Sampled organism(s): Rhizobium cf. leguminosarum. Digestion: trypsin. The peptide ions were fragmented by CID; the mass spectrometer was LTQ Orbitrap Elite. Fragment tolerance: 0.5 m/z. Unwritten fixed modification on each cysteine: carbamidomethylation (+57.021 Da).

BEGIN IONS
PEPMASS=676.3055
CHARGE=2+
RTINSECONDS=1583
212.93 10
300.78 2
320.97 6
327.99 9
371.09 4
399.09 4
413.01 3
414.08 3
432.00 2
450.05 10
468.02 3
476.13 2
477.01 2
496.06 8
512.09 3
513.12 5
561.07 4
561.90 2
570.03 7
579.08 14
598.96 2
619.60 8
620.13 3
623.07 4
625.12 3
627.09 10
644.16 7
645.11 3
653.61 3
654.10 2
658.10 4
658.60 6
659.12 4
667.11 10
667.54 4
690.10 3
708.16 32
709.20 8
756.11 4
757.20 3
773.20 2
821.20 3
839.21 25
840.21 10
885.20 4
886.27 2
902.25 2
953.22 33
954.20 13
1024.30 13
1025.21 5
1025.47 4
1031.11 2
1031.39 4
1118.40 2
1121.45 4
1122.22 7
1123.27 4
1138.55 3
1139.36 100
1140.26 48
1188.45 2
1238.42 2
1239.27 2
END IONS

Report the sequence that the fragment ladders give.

Converting the precursor at m/z 676.3055 (2+) to neutral mass gives 1350.596 Da.

Beginning at water plus a proton (19.018), read the y ions from the C-terminus:
y ion 320.97: +301.95 = a gap, not read here
y ion 450.05: +129.08 = E
y ion 579.08: +129.03 = E
y ion 708.16: +129.08 = E
y ion 839.21: +131.05 = M
y ion 953.22: +114.01 = N
y ion 1024.30: +71.08 = A
y ion 1139.36: +115.06 = D
y ion 1238.42: +99.06 = V
The gap from the last y ion to the whole peptide (MH+) is 113.18, which corresponds to L/I

We read the b series from the N-terminus, starting from a proton (1.007):
b2 212.93: +211.92 = a mass that would fit D + P, or L/I + V
b3 327.99: +115.06 = D
b4 399.09: +71.10 = A
b5 513.12: +114.03 = N
b6 644.16: +131.04 = M
b7 773.20: +129.04 = E
b8 902.25: +129.05 = E
b9 1031.39: +129.14 = E
b10 1118.40: +87.01 = S
What remains between the final b ion and the whole peptide (MH+, less water)? 215.19 = a mass that would fit K/Q + S, or N + T

These steps get as far as LVDANMEEES[215.19], leaving the gaps open. Any L could be I.

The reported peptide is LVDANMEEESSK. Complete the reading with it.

215.19: SK, 215.127 by calculation
Total: 1350.597 Da calculated, 1350.596 Da from the precursor.

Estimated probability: 99%
Ion assignments: 212.93 is b2 | 320.97 is y3 | 327.99 is b3 | 371.09 is a4 | 399.09 is b4 | 432.00 is y4-H2O | 450.05 is y4 | 496.06 is b5-NH3 | 513.12 is b5 | 579.08 is y5 | 619.60 is y11^2+ | 627.09 is b6-NH3 | 644.16 is b6 | 645.11 is b6 13C | 667.11 is prec-H2O^2+ | 690.10 is y6-H2O | 708.16 is y6 | 709.20 is y6 13C | 756.11 is b7-NH3 | 773.20 is b7 | 821.20 is y7-H2O | 839.21 is y7 | 840.21 is y7 13C | 885.20 is b8-NH3 | 886.27 is b8-NH3 13C | 902.25 is b8 | 953.22 is y8 | 954.20 is y8 13C | 1024.30 is y9 | 1025.21 is y9 13C | 1031.39 is b9 | 1118.40 is b10 | 1122.22 is y10-NH3 | 1123.27 is y10-NH3 13C | 1139.36 is y10 | 1140.26 is y10 13C | 1238.42 is y11 | 1239.27 is y11 13C